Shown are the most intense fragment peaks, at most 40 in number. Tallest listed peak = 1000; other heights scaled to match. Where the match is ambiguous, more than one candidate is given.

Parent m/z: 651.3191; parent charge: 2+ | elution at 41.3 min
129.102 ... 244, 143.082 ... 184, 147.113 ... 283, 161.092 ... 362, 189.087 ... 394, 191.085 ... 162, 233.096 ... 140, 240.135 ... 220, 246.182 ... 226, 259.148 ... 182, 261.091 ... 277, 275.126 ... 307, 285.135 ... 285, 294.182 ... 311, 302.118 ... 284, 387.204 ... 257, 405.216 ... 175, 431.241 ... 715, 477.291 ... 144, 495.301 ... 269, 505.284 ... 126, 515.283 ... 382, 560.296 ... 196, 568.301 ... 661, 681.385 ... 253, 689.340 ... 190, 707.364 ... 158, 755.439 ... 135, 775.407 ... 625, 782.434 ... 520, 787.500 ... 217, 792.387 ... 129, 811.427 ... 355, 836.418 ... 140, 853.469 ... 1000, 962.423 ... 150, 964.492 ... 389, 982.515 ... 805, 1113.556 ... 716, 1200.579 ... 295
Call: TSMEATIHHFK 99%
Molecular formula: C57H88N16O17S; Calculated monoisotopic mass: 1300.6234 Da; Precursor error: +0.2 ppm; Cleavages seen: 10 of 10; Protein match: Complex I-49kD (g.26513, A0A1B6EN86); Position in protein: 287-297; Neutral mass: 1300.624 Da; Order not fixed by the main ion series: none
Peak annotations: 129.102 y1-H2O, 147.113 y1, 161.092 a2, 189.087 b2, 233.096 internal-ME-CO, 261.091 internal-ME, 275.126 internal-HH, 285.135 internal-HF, 294.182 y2, 302.118 b3-H2O, 431.241 y3, 568.301 y4, 681.385 y5, 782.434 y6, 853.469 y7, 982.515 y8, 1113.556 y9, 1200.579 y10

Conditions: The sample: organism: Cuerna striata; material: spermatostyles (pooled from several males); extract: SDS-PAGE gel slice, in-gel tryptic digest; fraction: gel slice 3. Cleaved with trypsin. Instrument = Orbitrap Fusion Lumos.